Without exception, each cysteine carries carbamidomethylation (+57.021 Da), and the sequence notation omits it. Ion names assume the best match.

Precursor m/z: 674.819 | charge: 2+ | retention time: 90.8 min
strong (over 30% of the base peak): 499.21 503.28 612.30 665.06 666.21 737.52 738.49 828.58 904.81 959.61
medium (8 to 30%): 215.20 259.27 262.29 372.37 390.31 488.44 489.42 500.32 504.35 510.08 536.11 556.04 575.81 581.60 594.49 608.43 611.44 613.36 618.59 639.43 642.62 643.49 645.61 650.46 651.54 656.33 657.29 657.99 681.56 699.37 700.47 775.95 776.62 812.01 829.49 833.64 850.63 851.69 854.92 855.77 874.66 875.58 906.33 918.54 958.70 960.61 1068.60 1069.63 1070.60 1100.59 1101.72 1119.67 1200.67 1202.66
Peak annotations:
ion	m/z
y2 +DK	262.29
y3 +Q	390.31
y4 +L	503.28
y5 +F	650.46
y6 +S	737.52
y7 +L	850.63
b4	499.21
b5 +L	612.30
b6 +S	699.37
b8 +FL	959.61
b10 +QD	1202.66
y3-H2O	372.37
b7-H2O	828.58
b4+i	500.32
y4+i	504.35
b5+i	613.36
y5+i	651.54
b6+i	700.47
y6+i	738.49
b7-H2O+i	829.49
y7+i	851.69
b8+i	960.61
Proposed peptide: (pyro)-QEEELSFLQDK
Reliability: very strong, 99%
Mods: cyclisation to pyroglutamate on the N-terminus | Chemical formula: C59H89N13O23 | Bond coverage: 7 of 10 | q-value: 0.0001 | Species: Homo sapiens | Order not fixed by the main ion series: Q1-E4

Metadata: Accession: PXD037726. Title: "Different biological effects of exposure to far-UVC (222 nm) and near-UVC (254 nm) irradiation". The sample was obtained from Homo sapiens. Epidermis of reconstructed human skin removed, urea/thiourea lysis, DTT reduction, iodoacetamide alkylation, trypsin digestion, C18 StageTip desalting; nanoLC (PicoFrit C18, 212 min gradient) on LTQ Orbitrap Velos, data-dependent top-20 CID, label-free. Recorded for this sample: strain: reconstructed human skin (full-thickness, in vitro); material: epidermis; treatment: unirradiated control; time: 0 hour. The proteins were cleaved with trypsin. Setup: LTQ Orbitrap Velos, CID. Fragments were measured at unit resolution, so match them within 0.5 m/z.